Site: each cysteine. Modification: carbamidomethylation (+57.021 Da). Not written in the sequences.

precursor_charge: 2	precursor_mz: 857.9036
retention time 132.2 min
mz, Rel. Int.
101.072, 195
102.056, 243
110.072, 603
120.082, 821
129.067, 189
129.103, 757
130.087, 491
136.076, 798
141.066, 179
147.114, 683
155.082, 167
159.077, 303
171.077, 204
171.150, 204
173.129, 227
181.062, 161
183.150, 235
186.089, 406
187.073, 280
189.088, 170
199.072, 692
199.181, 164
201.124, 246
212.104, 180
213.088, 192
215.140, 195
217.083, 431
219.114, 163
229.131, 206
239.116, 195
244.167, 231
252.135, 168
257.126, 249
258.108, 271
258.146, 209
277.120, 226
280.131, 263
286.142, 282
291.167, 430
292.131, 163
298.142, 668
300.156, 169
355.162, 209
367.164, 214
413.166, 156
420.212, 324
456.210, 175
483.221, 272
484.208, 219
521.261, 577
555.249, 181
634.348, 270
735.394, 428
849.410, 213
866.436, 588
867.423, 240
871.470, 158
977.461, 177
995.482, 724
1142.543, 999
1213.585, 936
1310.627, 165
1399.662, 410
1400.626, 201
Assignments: y1 +K (147.114), y3 +GS (291.167), y4 +E (420.212), y5 +T (521.261), y6 +L (634.348), y7 +T (735.394), y8 +M (866.436), y9 +E (995.482), y10 +F (1142.543), y11 +A (1213.585), y13 +N(deam)A (1399.662), b2 +ES (217.083), y1-H2O (129.103), y1-NH3 (130.087), y8-NH3 (849.410), y9-H2O (977.461), b2-H2O (199.072), b3-H2O (298.142), b4-H2O (413.166), b5-H2O (484.208), b6-H2O (555.249), a1 (102.056), a2 (189.088), internal-N(deam)A-CO (159.077), internal-N(deam)A (187.073), internal-TL (215.140), internal-AF (219.114), internal-N(deam)AA (258.108), internal-FE (277.120), internal-VN(deam)A (286.142), Imm-F (120.082)
Match: ESVN(deam)AAFEMTLTEGSK [99%]
Theoretical neutral mass: 1713.7767 Da
Error: +9.3 ppm
Taxon: Homo sapiens

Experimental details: The sample is from Homo sapiens. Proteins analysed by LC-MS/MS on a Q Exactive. Recorded for this sample: method: Q Exactive, LC-MS/MS. The protease used was trypsin. Peptides were fragmented with HCD.